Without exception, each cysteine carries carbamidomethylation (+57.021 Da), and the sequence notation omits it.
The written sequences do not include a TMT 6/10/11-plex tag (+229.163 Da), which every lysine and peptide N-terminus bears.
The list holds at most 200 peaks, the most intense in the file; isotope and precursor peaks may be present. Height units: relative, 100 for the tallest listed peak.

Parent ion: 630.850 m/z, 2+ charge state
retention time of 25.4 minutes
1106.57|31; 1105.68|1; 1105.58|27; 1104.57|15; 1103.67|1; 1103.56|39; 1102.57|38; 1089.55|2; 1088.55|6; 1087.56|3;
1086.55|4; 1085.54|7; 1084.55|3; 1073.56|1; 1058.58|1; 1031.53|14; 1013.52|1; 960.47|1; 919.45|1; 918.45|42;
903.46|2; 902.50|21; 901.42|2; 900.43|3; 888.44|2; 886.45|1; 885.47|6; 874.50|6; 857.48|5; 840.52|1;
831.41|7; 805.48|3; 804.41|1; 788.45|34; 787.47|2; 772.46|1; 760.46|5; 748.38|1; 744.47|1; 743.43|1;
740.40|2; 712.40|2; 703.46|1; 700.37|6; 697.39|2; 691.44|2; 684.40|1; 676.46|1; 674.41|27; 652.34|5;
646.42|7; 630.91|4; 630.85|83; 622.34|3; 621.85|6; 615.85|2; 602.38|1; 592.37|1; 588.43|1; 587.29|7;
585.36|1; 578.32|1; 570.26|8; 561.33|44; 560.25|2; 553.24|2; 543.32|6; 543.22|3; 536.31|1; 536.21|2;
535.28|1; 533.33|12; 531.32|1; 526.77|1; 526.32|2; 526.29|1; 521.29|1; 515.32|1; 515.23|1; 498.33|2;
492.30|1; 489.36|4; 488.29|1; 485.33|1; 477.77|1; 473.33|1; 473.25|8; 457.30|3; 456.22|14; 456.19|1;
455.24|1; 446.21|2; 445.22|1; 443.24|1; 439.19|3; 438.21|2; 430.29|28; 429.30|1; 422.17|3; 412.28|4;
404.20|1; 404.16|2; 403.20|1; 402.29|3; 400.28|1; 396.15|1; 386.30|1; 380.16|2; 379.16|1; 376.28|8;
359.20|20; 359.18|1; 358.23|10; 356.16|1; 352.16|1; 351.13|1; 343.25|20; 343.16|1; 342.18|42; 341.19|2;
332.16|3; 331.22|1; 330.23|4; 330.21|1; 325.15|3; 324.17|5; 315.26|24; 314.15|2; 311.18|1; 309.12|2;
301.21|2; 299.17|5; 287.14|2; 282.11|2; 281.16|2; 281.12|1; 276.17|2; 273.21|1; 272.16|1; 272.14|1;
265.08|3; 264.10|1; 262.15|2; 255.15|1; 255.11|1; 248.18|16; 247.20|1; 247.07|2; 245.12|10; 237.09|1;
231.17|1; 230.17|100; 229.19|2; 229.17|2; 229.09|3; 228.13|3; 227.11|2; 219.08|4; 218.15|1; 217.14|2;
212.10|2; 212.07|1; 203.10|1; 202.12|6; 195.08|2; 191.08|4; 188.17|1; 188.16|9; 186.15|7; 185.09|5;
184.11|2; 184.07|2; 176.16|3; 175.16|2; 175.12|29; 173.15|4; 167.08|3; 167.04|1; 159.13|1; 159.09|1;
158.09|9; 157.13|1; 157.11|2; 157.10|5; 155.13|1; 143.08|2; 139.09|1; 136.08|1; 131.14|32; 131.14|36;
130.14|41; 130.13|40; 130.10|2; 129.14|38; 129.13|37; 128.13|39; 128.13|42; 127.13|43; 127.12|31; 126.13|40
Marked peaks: y1 175.12, y2 262.15, y3 359.20, y4 473.25, y5 587.29, y6 700.37, y7 831.41, y8 918.45, b1 343.25, b2 430.29, b3 561.33, b4 674.41, b5 788.45, b6 902.50, y1-H2O 157.11, y1-NH3 158.09, y2-NH3 245.12, y3-H2O 341.19, y3-NH3 342.18, y4-H2O 455.24, y4-NH3 456.22, y5-NH3 570.26, y8-H2O 900.43, y8-NH3 901.42, b2-H2O 412.28, b3-H2O 543.32, b6-NH3 885.47, a1 315.26, a2 402.29, a3 533.33, a4 646.42, a5 760.46, a6 874.50, precursor-H2O^2 621.85, precursor-NH3^2 622.34, precursor^2 630.85, int PS-CO 157.10, int PS-H2O 167.08, int NP-CO 184.11, int PS 185.09, int SM-CO 191.08, int NP 212.10, int SM 219.08, int IN 228.13, int NN 229.09, int SMI-H2O 314.15, int SMI 332.16, int MIN 359.18, int SMIN 446.21, whole tag 230.17, tag reporter 126.13, tag reporter 127.12, tag reporter 127.13, tag reporter 128.13, tag reporter 128.13, tag reporter 129.13, tag reporter 129.14, tag reporter 130.13, tag reporter 130.14, tag reporter 131.14, tag reporter 131.14, whole tag 13C 231.17, y8 13C 919.45
Candidate peptides:
1. ISMINNPSR, near certain
Calculated monoisotopic mass: 1259.6859 Da | Bonds covered: 8 of 8 | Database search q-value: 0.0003 | Measured neutral mass: 1259.685 Da | Stretches of unproven order: none

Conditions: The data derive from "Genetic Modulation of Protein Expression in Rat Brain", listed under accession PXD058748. Biological source: Rattus norvegicus. Protease used: trypsin. Spectra were recorded on Orbitrap Fusion using HCD fragmentation.